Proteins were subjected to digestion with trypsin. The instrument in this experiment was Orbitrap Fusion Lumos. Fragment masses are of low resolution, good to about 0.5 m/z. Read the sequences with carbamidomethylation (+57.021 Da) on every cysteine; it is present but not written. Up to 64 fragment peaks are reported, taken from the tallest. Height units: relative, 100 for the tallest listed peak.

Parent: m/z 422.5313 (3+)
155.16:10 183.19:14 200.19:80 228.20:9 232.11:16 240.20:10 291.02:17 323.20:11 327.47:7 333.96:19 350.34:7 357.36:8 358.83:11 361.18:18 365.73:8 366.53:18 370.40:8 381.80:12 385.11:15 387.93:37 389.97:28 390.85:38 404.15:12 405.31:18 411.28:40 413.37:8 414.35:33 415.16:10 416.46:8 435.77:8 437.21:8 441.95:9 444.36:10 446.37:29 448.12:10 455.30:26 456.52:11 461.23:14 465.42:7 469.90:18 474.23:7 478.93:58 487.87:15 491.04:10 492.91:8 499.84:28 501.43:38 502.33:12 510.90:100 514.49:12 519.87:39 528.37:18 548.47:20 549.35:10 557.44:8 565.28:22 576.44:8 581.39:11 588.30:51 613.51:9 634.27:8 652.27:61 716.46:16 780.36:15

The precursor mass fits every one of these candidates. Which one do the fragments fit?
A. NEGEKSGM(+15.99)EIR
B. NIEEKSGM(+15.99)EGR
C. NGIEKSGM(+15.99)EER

Candidate B, NIEEKSGM(+15.99)EGR. Matched b and y ions per candidate: 2 for A, 11 for B and 4 for C.

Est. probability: 0.99
Peak assignments: 232.11 y_2 | 361.18 y_3 | 565.28 y_5 | 652.27 y_6 | 780.36 y_7 | 390.85 y_7^2 | 455.30 y_8^2 | 519.87 y_9^2 | 576.44 y_10^2 | 228.20 b_2 | 357.36 b_3 | 200.19 a_2